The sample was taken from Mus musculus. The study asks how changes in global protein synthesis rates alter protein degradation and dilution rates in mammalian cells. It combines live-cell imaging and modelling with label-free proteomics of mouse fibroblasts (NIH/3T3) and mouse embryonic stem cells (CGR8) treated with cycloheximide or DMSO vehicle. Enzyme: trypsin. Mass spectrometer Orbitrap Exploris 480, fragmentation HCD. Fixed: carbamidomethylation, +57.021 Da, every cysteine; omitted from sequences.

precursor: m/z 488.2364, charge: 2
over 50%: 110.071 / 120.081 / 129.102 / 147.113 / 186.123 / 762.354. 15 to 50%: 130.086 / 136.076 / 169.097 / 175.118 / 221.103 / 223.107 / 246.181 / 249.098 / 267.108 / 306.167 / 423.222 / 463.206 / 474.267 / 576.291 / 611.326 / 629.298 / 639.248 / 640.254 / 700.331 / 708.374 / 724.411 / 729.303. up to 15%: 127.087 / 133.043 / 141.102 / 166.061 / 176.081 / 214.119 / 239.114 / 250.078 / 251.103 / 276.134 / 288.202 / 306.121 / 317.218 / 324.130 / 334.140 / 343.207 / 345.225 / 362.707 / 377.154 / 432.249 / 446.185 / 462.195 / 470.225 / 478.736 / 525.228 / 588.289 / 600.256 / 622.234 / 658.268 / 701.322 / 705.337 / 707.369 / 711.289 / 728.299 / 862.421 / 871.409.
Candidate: NVGELCQR (near certain, 99%)
Formula: C38H66N14O14S
Calculated monoisotopic mass: 974.4604 Da
Precursor mass error: -2.2 ppm
Bonds covered: 5 of 7
Protein: Prenylated Rab acceptor protein 1 (Rabac1, Q9Z0S9)
Location: 59-66
Precursor neutral mass: 974.458 Da
Assigned peaks: {"133.043": "imm C(cam)", "175.118": "y1", "186.123": "a2", "214.119": "b2", "446.185": "y3-NH3", "463.206": "y3", "576.291": "y4", "705.337": "y5", "762.354": "y6"}